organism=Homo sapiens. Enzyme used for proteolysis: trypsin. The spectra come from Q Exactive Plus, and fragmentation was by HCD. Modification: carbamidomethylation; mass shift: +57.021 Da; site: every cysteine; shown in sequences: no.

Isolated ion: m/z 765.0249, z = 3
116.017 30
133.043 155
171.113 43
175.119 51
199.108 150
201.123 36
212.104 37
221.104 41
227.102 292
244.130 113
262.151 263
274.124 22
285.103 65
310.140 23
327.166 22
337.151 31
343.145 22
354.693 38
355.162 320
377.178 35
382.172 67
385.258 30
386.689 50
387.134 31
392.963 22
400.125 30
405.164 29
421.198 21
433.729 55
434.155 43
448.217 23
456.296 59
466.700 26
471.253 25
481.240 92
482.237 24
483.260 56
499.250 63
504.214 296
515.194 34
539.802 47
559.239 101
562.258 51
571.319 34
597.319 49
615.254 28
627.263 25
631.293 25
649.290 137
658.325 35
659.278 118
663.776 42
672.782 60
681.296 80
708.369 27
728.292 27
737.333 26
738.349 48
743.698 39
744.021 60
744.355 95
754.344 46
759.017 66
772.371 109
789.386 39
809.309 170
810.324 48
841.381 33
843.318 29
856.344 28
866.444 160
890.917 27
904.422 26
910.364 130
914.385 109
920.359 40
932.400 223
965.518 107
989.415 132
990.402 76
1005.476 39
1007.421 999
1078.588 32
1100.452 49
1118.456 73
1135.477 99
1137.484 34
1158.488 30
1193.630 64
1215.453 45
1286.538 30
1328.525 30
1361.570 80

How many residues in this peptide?
It contains 20 residues.

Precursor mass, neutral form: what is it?
Neutral mass = 3 × (m/z − 1.00728) = 2292.053 Da.

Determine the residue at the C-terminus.
Arginine (R).

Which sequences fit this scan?
M(ox)HDLNTDQEN(deam)LVGTHDAPIR
Conf.: 99%

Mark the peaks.
175.12 -> y1; 221.10 -> b2-CH4SO; 285.10 -> b2; 354.69 -> y6 2+; 385.26 -> y3; 400.13 -> b3; 433.73 -> y8 2+; 456.30 -> y4; 483.26 -> y9 2+; 539.80 -> y10 2+; 571.32 -> y5; 597.32 -> y11 2+; 627.26 -> b5; 708.37 -> y6; 728.29 -> b6; 759.02 -> prec-H2O 3+; 843.32 -> b7; 866.44 -> y8; 890.92 -> y16 2+; 910.36 -> b16-H2O 2+; 965.52 -> y9; 1078.59 -> y10; 1100.45 -> b9; 1193.63 -> y11; 1215.45 -> b10; 1328.53 -> b11

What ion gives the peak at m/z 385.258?
m/z 385.258 = y3; the last 3 residues (PIR), charge 1+.

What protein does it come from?
Mitotic checkpoint protein BUB3 (BUB3, O43684), residues 81 to 100.

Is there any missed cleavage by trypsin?
None.